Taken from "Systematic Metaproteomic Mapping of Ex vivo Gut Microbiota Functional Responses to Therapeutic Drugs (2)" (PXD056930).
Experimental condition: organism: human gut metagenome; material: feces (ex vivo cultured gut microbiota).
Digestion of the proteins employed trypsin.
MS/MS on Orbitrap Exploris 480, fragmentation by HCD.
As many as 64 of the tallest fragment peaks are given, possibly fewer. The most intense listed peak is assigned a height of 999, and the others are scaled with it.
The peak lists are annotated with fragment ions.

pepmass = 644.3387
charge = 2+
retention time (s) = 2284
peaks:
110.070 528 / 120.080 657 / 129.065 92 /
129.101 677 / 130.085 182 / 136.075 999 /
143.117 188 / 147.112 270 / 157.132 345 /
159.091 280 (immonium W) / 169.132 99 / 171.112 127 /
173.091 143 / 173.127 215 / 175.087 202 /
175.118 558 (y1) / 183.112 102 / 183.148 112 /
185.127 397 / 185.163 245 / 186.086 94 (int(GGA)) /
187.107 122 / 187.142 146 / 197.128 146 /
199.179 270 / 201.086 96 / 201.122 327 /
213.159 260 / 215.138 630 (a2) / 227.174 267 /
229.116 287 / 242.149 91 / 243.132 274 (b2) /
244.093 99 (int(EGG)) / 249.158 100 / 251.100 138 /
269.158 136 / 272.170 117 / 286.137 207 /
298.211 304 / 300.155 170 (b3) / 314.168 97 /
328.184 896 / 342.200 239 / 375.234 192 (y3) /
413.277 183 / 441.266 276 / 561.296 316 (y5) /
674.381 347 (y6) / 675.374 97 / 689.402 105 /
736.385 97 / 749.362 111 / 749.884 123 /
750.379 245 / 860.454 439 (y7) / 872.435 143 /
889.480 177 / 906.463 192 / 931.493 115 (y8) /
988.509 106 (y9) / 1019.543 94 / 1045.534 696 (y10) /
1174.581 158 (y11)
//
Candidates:
1. IEGGAWLADTVR (prob. 0.99)
PTMs: none; Molecular formula: C57H90N16O18; Calculated monoisotopic mass: 1286.6619 Da; Precursor mass error: +0.7 ppm; Matched intensity: 28%; Backbone bonds with an ion: 9 of 11; Measured neutral mass: 1286.663 Da; Order not shown by the fragments: A8-D9, T10-V11